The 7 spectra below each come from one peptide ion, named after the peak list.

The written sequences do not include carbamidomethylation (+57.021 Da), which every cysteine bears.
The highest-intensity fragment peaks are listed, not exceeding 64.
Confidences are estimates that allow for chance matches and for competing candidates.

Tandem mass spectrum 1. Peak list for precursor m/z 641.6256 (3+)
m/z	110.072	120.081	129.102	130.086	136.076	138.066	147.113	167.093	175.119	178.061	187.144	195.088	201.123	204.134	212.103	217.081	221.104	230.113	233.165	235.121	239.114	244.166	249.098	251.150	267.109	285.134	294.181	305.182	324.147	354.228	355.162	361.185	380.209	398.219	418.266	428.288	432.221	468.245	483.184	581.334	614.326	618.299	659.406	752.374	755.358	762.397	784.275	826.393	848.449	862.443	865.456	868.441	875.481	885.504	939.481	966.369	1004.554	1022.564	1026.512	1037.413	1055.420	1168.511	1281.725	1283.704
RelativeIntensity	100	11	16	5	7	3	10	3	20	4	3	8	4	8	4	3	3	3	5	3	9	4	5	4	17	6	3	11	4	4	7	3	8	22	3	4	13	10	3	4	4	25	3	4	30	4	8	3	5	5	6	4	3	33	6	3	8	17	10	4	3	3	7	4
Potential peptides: {"HETDEDGLSALHWAADR": "99%"}
Calculated mass: 1921.8555 Da; Precursor neutral mass: 1921.855 Da
Explained peaks: [(110.072, "immonium H"), (175.119, "y1+"), (201.123, "int LS"), (217.081, "int TD"), (239.114, "a2+"), (249.098, "b2-H2O+"), (251.150, "int LH"), (267.109, "b2+"), (324.147, "int HW"), (361.185, "y3+"), (432.221, "y4+"), (483.184, "b4+"), (618.299, "y5+"), (755.358, "y6+"), (784.275, "b7+"), (868.441, "y7+"), (939.481, "y8+"), (1026.512, "y9+"), (1037.413, "b10-H2O+"), (1055.420, "b10+"), (1168.511, "b11+")]

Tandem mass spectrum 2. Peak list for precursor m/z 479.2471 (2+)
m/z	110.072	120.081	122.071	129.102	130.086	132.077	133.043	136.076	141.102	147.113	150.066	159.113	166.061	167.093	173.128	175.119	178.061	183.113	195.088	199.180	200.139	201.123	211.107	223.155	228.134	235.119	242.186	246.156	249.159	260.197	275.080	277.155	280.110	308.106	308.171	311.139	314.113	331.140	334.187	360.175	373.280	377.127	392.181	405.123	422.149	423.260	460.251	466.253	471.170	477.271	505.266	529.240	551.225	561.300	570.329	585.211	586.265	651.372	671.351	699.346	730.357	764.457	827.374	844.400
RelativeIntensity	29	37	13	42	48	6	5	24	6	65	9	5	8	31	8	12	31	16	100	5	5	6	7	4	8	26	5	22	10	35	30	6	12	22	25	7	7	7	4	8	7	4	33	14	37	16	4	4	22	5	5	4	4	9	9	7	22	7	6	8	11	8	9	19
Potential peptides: {"INCFYIK": "99%"}
Calculated mass: 956.4790 Da; Precursor neutral mass: 956.480 Da
Explained peaks: [(120.081, "immonium F"), (129.102, "y1-H2O+"), (130.086, "y1-NH3+"), (133.043, "immonium C(cam)"), (136.076, "immonium Y"), (147.113, "y1+"), (200.139, "a2+"), (211.107, "b2-NH3+"), (228.134, "b2+"), (242.186, "y2-H2O+"), (260.197, "y2+"), (277.155, "y4-NH3++"), (422.149, "int NCF"), (423.260, "y3+"), (471.170, "int CFY"), (570.329, "y4+"), (585.211, "int NCFY"), (730.357, "y5+"), (827.374, "y6-NH3+"), (844.400, "y6+")]

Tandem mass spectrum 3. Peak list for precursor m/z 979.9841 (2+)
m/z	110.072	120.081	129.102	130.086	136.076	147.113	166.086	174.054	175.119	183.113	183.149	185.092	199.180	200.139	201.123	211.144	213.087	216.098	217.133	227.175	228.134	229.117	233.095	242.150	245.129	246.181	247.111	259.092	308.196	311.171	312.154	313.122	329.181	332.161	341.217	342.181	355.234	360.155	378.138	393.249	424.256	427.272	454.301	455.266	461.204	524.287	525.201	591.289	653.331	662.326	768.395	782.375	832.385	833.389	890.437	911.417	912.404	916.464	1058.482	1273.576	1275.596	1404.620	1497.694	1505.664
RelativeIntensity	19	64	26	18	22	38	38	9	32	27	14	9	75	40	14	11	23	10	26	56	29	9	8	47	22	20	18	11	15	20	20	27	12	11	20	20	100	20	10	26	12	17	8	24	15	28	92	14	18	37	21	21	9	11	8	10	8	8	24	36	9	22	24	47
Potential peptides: {"ILQVTMSQFEEEMFVK": "99%"}
Calculated mass: 1957.9529 Da; Precursor neutral mass: 1957.954 Da
Explained peaks: [(120.081, "immonium F"), (129.102, "y1-H2O+"), (130.086, "y1-NH3+"), (147.113, "y1+"), (199.180, "a2+"), (227.175, "b2+"), (246.181, "y2+"), (311.171, "int QVT-H2O"), (329.181, "int QVT"), (332.161, "int VTM"), (341.217, "int LQV"), (355.234, "b3+"), (393.249, "y3+"), (454.301, "b4+"), (524.287, "y4+"), (653.331, "y5+"), (782.375, "y6+"), (911.417, "y7+"), (1058.482, "y8+"), (1273.576, "y10+"), (1404.620, "y11+"), (1505.664, "y12+")]

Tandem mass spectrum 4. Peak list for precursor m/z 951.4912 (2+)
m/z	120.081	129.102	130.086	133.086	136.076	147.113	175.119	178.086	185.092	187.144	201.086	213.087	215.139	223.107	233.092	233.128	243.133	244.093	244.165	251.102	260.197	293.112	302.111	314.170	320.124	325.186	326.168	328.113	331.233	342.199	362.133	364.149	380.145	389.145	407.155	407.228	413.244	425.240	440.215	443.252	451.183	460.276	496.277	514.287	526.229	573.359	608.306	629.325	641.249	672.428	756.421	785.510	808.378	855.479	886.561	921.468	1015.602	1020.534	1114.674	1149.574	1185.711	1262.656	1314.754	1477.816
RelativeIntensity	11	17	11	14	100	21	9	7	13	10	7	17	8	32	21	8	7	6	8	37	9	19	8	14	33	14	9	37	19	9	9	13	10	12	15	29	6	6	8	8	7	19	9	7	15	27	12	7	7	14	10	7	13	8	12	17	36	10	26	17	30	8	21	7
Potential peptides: {"YSSSYEAVETLVLEAIK": "99%"}
Calculated mass: 1900.9670 Da; Precursor neutral mass: 1900.968 Da
Explained peaks: [(129.102, "y1-H2O+"), (130.086, "y1-NH3+"), (136.076, "immonium Y"), (147.113, "y1+"), (187.144, "int TL-CO"), (201.086, "int EA"), (215.139, "int TL"), (223.107, "a2+"), (233.092, "b2-H2O+"), (243.133, "int LE"), (251.102, "b2+"), (260.197, "y2+"), (293.112, "int YE"), (314.170, "int LEA"), (320.124, "b3-H2O+"), (331.233, "y3+"), (342.199, "int VLE"), (362.133, "int SYE-H2O"), (364.149, "int YEA"), (380.145, "int SYE"), (407.155, "b4-H2O+"), (443.252, "y4-NH3+"), (451.183, "int SYEA"), (460.276, "y4+"), (573.359, "y5+"), (672.428, "y6+"), (785.510, "y7+"), (886.561, "y8+"), (1015.602, "y9+"), (1114.674, "y10+"), (1185.711, "y11+"), (1314.754, "y12+"), (1477.816, "y13+")]

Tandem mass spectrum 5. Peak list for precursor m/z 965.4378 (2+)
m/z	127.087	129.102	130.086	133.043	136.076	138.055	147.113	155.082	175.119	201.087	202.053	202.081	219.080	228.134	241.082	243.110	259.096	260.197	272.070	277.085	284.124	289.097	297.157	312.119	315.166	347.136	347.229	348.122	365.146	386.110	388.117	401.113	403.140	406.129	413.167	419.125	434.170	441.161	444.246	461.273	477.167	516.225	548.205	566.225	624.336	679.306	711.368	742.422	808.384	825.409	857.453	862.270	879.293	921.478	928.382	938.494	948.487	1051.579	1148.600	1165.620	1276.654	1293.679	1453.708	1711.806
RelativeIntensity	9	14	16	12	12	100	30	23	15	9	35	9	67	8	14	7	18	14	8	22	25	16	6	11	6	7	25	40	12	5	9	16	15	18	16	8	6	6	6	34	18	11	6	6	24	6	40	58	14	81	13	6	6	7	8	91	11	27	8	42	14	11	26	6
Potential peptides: {"AM(+15.99)EECQNIINSYNSIK": "99%"}
Calculated mass: 1928.8608 Da; Precursor neutral mass: 1928.861 Da
Explained peaks: [(129.102, "y1-H2O+"), (130.086, "y1-NH3+"), (133.043, "immonium C(cam)"), (136.076, "immonium Y"), (147.113, "y1+"), (155.082, "b2-CH4SO+"), (202.081, "int NS"), (219.080, "b2+"), (228.134, "int NI"), (243.110, "int QN"), (260.197, "y2+"), (277.085, "int M(+15.99)E"), (284.124, "b3-CH4SO+"), (289.097, "int CQ"), (297.157, "int INS-H2O"), (315.166, "int INS"), (347.136, "int NSY-H2O"), (347.229, "y3+"), (348.122, "b3+"), (365.146, "int NSY"), (388.117, "int M(+15.99)EE-H2O"), (401.113, "int EEC-H2O"), (403.140, "int CQN"), (406.129, "int M(+15.99)EE"), (413.167, "b4-CH4SO+"), (419.125, "int EEC"), (444.246, "y4-NH3+"), (461.273, "y4+"), (477.167, "b4+"), (516.225, "int CQNI"), (624.336, "y5+"), (711.368, "y6+"), (808.384, "y7-NH3+"), (825.409, "y7+"), (862.270, "b7-NH3+"), (879.293, "b7+"), (928.382, "b8-CH4SO+"), (938.494, "y8+"), (1051.579, "y9+"), (1148.600, "y10-NH3+"), (1165.620, "y10+"), (1276.654, "y11-NH3+"), (1293.679, "y11+"), (1453.708, "y12+"), (1711.806, "y14+")]

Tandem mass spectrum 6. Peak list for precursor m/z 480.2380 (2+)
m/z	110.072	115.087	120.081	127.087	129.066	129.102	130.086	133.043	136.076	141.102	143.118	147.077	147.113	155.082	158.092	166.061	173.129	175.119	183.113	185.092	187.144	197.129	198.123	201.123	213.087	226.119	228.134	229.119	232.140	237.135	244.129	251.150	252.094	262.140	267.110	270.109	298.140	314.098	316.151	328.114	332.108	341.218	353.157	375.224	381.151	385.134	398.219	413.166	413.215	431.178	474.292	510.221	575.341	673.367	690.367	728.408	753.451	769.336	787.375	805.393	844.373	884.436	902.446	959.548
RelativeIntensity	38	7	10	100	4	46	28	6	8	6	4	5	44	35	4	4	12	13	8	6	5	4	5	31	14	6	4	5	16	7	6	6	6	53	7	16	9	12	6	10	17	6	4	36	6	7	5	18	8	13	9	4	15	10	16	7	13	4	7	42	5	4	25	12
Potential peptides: {"GPDDTVIDK": "99%"}
Calculated mass: 958.4607 Da; Precursor neutral mass: 958.461 Da
Explained peaks: [(127.087, "a2+"), (129.102, "y1-H2O+"), (130.086, "y1-NH3+"), (147.113, "y1+"), (155.082, "b2+"), (173.129, "int TV-CO"), (183.113, "int TV-H2O"), (185.092, "int PD-CO"), (201.123, "int TV"), (213.087, "int PD"), (229.119, "int ID"), (244.129, "y2-H2O+"), (262.140, "y2+"), (270.109, "b3+"), (298.140, "int DTV-H2O"), (314.098, "int DDT-H2O"), (316.151, "int DTV"), (328.114, "int PDD"), (332.108, "int DDT"), (375.224, "y3+"), (385.134, "b4+"), (431.178, "int DDTV"), (474.292, "y4+"), (575.341, "y5+"), (690.367, "y6+"), (805.393, "y7+"), (884.436, "y8-H2O+"), (902.446, "y8+")]

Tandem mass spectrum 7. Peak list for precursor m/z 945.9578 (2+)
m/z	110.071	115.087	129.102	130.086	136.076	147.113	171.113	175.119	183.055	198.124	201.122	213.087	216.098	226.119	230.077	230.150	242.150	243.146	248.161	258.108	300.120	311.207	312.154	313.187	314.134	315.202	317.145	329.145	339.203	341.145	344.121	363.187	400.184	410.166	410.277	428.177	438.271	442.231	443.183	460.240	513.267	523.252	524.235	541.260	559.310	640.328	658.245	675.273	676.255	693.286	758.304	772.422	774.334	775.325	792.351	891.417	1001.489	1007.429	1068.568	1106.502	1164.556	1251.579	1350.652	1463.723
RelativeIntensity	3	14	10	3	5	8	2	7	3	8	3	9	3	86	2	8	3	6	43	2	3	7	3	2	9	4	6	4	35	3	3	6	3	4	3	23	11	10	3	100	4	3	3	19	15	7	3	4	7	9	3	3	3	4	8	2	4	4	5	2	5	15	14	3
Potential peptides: {"SDPQIVSYNDNVVPDTK": "99%"}
Calculated mass: 1889.9007 Da; Precursor neutral mass: 1889.901 Da
Explained peaks: [(129.102, "y1-H2O+"), (130.086, "y1-NH3+"), (136.076, "immonium Y"), (147.113, "y1+"), (198.124, "int PQ-CO"), (213.087, "int DP"), (226.119, "int PQ"), (230.077, "int ND"), (230.150, "y2-H2O+"), (242.150, "int QI"), (248.161, "y2+"), (300.120, "b3+"), (312.154, "int VPD"), (313.187, "int NVV"), (314.134, "int PDT"), (329.145, "int DNV"), (339.203, "int PQI"), (341.145, "int DPQ"), (344.121, "int NDN"), (363.187, "y3+"), (400.184, "a4+"), (410.166, "b4-H2O+"), (428.177, "b4+"), (438.271, "int PQIV"), (442.231, "y4-H2O+"), (460.240, "y4+"), (513.267, "a5+"), (523.252, "b5-H2O+"), (524.235, "b5-NH3+"), (541.260, "b5+"), (559.310, "y5+"), (640.328, "b6+"), (772.422, "y7+"), (1001.489, "y9+"), (1164.556, "y10+"), (1251.579, "y11+"), (1350.652, "y12+"), (1463.723, "y13+")]

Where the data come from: Species in the dataset: Spodoptera frugiperda and Trichoplusia ni. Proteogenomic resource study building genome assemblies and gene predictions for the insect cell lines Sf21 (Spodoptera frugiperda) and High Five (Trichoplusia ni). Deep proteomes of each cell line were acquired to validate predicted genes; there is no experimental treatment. Digestion protease: trypsin. The peak lists were processed by MaxQuant, which moves fragments of known charge to their 1+ m/z.